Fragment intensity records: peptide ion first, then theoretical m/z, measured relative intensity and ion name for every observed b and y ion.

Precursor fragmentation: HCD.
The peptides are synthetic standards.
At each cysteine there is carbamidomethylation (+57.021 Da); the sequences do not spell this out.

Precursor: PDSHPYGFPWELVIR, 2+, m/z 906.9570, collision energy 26
BEGIN PEAKS
175.119 15 "y1"
437.178 69 "b4"
688.872 20 "y11 2+"
697.294 4 "b6"
757.401 8 "y12 2+"
800.917 59 "y13 2+"
858.431 5 "y14 2+"
901.384 14 "b8"
912.530 33 "y7"
1116.620 12 "y9"
1279.683 14 "y10"
1376.736 100 "y11"
END PEAKS

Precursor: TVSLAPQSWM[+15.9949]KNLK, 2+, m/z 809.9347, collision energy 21
BEGIN PEAKS
147.113 5 "y1"
201.123 8 "b2"
260.197 4 "y2"
374.240 6 "y3"
401.239 4 "b4"
472.277 23 "b5"
574.300 27 "y9 2+"
609.819 17 "y10 2+"
666.361 15 "y11 2+"
680.340 4 "b12 2+"
709.877 53 "y12 2+"
736.882 5 "b13 2+"
1147.593 100 "y9"
1218.630 15 "y10"
END PEAKS

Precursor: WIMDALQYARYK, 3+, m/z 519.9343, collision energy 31
BEGIN PEAKS
147.113 4 "y1"
300.171 11 "b2"
310.176 5 "y2"
350.692 3 "y5 2+"
414.722 5 "y6 2+"
466.277 7 "y3"
471.264 9 "y7 2+"
506.782 20 "y8 2+"
537.314 22 "y4"
546.238 2 "b4"
564.296 24 "y9 2+"
617.275 4 "b5"
629.816 100 "y10 2+"
686.358 39 "y11 2+"
700.378 56 "y5"
706.345 1 "b11 2+"
730.359 2 "b6"
828.436 43 "y6"
941.520 13 "y7"
1012.557 7 "y8"
1127.584 12 "y9"
1258.625 2 "y10"
END PEAKS

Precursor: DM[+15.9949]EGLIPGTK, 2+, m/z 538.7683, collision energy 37
BEGIN PEAKS
147.113 6 "y1"
248.160 8 "y2"
263.070 16 "b2"
305.182 10 "y3"
392.112 3 "b3"
402.235 100 "y4"
449.134 6 "b4"
515.319 8 "y5"
562.218 1 "b5"
628.403 2 "y6"
685.424 10 "y7"
814.467 7 "y8"
END PEAKS

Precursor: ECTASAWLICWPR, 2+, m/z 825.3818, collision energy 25
BEGIN PEAKS
175.119 3 "y1"
272.172 42 "y2"
290.081 25 "b2"
391.128 12 "b3"
458.251 29 "y3"
462.165 9 "b4"
549.197 4 "b5"
618.282 68 "y4"
620.234 11 "b6"
731.366 66 "y5"
806.314 2 "b7"
844.450 72 "y6"
919.398 12 "b8"
1030.529 100 "y7"
1032.482 4 "b9"
1101.566 53 "y8"
1188.598 72 "y9"
1259.635 27 "y10"
1360.683 44 "y11"
END PEAKS

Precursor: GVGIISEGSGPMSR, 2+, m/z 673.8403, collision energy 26
BEGIN PEAKS
157.097 2 "b2"
175.119 3 "y1"
214.119 17 "b3"
262.151 2 "y2"
327.203 33 "b4"
440.287 11 "b5"
490.244 5 "y4"
510.743 7 "y10 2+"
527.319 2 "b6"
547.266 12 "y5"
567.285 4 "y11 2+"
595.795 2 "y12 2+"
634.298 8 "y6"
656.361 10 "b7"
691.319 38 "y7"
820.362 19 "y8"
907.394 100 "y9"
1020.478 79 "y10"
1190.583 7 "y12"
END PEAKS

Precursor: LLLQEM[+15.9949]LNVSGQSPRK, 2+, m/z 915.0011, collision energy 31
BEGIN PEAKS
147.113 6 "y1"
227.175 73 "b2"
400.267 27 "y3"
487.299 25 "y4"
672.379 34 "y6"
681.346 13 "y12 2+"
745.375 11 "y13 2+"
759.411 100 "y7"
801.917 33 "y14 2+"
858.459 52 "y15 2+"
858.479 52 "y8"
972.522 74 "y9"
1085.606 41 "y10"
1232.642 24 "y11"
1361.684 28 "y12"
END PEAKS

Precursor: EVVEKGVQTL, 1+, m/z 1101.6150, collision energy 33
BEGIN PEAKS
229.118 100 "b2"
328.187 41 "b3"
457.229 29 "b4"
585.324 14 "b5"
642.346 77 "b6"
645.393 59 "y6"
741.414 51 "b7"
774.436 17 "y7"
869.473 11 "b8"
873.504 14 "y8"
970.520 10 "b9"
END PEAKS

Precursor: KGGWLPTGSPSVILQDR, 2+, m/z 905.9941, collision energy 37
BEGIN PEAKS
175.119 17 "y1"
186.124 2 "b2"
243.145 4 "b3"
290.146 2 "y2"
418.204 3 "y3"
429.224 10 "b4"
531.289 5 "y4"
542.309 14 "b5"
635.344 2 "y12 2+"
644.373 3 "y5"
740.409 2 "b7"
743.441 2 "y6"
830.473 1 "y7"
884.462 1 "b9"
927.526 14 "y8"
1014.558 4 "y9"
1068.547 1 "b11"
1071.579 10 "y10"
1167.616 1 "b12"
1172.627 8 "y11"
1269.680 100 "y12"
1382.764 10 "y13"
1568.843 1 "y14"
1625.865 1 "y15"
1682.886 2 "y16"
END PEAKS